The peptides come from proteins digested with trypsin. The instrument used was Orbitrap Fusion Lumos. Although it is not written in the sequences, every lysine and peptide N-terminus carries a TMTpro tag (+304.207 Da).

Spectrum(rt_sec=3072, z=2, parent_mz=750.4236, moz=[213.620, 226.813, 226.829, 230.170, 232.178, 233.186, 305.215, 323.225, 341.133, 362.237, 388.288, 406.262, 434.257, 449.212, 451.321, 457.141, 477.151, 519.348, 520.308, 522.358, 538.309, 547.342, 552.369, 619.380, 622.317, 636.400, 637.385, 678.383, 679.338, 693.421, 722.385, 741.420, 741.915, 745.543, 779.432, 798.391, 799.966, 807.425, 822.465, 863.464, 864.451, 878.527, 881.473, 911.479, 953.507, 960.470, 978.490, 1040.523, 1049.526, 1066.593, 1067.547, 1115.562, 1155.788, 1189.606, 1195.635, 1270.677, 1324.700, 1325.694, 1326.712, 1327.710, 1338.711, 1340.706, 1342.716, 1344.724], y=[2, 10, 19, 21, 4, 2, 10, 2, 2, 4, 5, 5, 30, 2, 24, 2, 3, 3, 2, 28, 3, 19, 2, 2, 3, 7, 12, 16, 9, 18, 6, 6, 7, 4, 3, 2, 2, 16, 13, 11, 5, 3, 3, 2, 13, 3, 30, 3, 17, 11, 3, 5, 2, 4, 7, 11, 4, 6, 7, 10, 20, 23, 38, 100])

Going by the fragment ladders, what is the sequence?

A precursor at m/z 750.4236 with charge 2+ means a neutral mass of 1498.833 Da.

The y ions, taken from the C-terminus, build up from water plus a proton (19.018):
y1 451.321: +432.303 = K(+304.21)
y2 522.358: +71.037 = A
y3 636.400: +114.042 = N
y4 693.421: +57.021 = G
y5 822.465: +129.044 = E
y6 953.507: +131.042 = M
y7 1066.593: +113.086 = L/I
Last y ion to whole peptide (MH+): 433.25 = E with the terminal +304.21

The b series is read from the N-terminus and starts from a proton (1.007):
b1 434.257: +433.250 = E with the terminal +304.21
b2 547.342: +113.085 = L/I
b3 678.383: +131.041 = M
b4 807.425: +129.042 = E
b5 864.451: +57.026 = G
b6 978.490: +114.039 = N
b7 1049.526: +71.036 = A
From the last b ion up to MH+ less water: 432.30 = K(+304.21)

Record: peptide ELMEGNAK, matched; mass 1498.831 Da, calculated. Note that the steps do not separate L from I.

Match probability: 99%
Matched peaks: tag ion (305.215); a1 (406.262); b1 (434.257); y1 (451.321); a2 (519.348); y2 (522.358); b2 (547.342); y3-17 (619.380); y3 (636.400); b3 (678.383); y4 (693.421); precursor-18^2 (741.420); precursor-17^2 (741.915); a4 (779.432); b4 (807.425); y5 (822.465); b5 (864.451); y6 (953.507); b6 (978.490); b7 (1049.526); y7 (1066.593)